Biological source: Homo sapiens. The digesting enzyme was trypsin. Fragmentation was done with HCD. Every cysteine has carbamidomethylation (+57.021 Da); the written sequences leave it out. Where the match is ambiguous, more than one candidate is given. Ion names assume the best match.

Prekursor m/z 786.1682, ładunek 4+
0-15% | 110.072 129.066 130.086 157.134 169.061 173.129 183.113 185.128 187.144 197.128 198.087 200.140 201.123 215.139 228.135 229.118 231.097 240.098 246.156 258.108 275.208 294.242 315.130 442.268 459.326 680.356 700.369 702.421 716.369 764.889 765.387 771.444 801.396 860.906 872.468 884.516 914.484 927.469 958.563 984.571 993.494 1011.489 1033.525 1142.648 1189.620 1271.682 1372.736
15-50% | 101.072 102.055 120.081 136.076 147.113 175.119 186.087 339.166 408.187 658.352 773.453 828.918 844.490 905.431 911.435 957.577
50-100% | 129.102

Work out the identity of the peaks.
147.113 (y(1)) | 275.208 (y(2)) | 459.326 (y(4)) | 702.421 (y(6)) | 773.453 (y(7)) | 844.490 (y(8)) | 957.577 (y(9)) | 1142.648 (y(11)) | 1271.682 (y(12)) | 1372.736 (y(13)) | 185.128 (b(2)) | 442.268 (b(4)) | 801.396 (b(7)) | 914.484 (b(8)) | 700.369 (b(12) 2+) | 764.889 (b(13) 2+) | 828.918 (b(14) 2+) | 129.102 (y(1)-H2O) | 130.086 (y(1)-NH3) | 927.469 (b(16)-NH3 2+) | 157.134 (a(2)) | 315.130 (int. EGQ) | 101.072 (imm Q) | 102.055 (imm E) | 765.387 (b(13) 2+ isotope)

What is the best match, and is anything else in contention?
IAKETEEIKDLEEQLTEGQIAANEALKK - 0.99

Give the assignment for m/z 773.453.
What appears at m/z 773.453 is y(7), namely the last 7 residues (ANEALKK), charge 1+.